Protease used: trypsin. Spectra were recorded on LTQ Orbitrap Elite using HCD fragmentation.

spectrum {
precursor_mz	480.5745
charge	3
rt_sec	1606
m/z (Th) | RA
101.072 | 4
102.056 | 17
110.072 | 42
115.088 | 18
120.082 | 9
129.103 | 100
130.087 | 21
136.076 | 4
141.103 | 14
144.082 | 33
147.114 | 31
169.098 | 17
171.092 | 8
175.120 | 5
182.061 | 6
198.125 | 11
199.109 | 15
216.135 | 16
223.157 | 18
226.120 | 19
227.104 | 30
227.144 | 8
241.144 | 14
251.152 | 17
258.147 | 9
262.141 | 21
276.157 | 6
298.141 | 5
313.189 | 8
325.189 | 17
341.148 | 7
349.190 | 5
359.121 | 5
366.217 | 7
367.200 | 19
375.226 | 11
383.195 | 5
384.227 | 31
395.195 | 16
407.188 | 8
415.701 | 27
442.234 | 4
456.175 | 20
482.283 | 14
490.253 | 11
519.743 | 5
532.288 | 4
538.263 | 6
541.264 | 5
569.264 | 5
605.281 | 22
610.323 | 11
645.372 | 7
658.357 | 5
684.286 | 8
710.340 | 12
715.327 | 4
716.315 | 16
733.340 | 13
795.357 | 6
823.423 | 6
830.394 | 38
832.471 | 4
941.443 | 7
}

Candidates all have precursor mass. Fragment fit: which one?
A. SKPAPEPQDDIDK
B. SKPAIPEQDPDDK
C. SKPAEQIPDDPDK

Candidate A.

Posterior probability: 0.99
Interpreted peaks:
147.114,y1
262.141,y2
375.226,y3
490.253,y4
605.281,y5
733.340,y6
830.394,y7
415.701,y7(2+)
216.135,b2
313.189,b3
384.227,b4
241.144,b5(2+)
610.323,b6
129.103,y1-H2O
130.087,y1-NH3
715.327,y6-H2O
716.315,y6-NH3
407.188,y7-NH3(2+)
519.743,y9-H2O(2+)
198.125,b2-H2O
199.109,b2-NH3
366.217,b4-H2O
367.200,b4-NH3
298.141,int. APE
341.148,int. PQD
359.121,int. QDD
395.195,int. PAPE
456.175,int. PQDD
569.264,int. PQDDI
684.286,int. PQDDID
101.072,imm(Q)
102.056,imm(E)